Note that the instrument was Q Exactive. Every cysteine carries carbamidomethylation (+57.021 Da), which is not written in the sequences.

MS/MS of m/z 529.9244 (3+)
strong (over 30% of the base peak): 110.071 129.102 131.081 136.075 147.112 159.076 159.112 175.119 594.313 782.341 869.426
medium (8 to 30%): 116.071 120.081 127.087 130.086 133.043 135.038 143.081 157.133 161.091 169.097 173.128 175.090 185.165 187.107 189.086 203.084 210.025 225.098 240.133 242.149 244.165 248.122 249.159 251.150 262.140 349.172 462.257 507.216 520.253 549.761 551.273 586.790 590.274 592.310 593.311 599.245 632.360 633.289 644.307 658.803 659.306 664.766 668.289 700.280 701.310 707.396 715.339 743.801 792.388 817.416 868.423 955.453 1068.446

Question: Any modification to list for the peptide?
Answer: Modifications to report: none.

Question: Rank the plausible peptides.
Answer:
#1 SALHSHYCGIISDK [secure, 99%]

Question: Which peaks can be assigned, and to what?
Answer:
Imm-H 110.071
y1-H2O 129.102
y1-NH3 130.086
a2 131.081
Imm-C(cam) 133.043
Imm-Y 136.075
y1 147.112
b2 159.076
y3 2+ 175.090
a3 244.165
y2 262.140
y3 349.172
y4 462.257
b9 2+ 507.216
y10 2+ 590.274
y6 632.360
y11 2+ 658.803
y11 2+ isotope 659.306
y12 2+ 715.339
y7 792.388
y8 955.453

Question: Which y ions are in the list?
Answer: y1, y2, y3, y4, y6, y7, y8, y10, y11 and y12.

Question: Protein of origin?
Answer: A disintegrin and metalloproteinase with thrombospondin motifs 19 (ADAMTS19, Q8TE59), residues 293 to 306.

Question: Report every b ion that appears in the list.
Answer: b2 and b9.

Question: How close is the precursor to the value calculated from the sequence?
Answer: That is an error of +0.2 ppm, since the calculated m/z is 529.9243.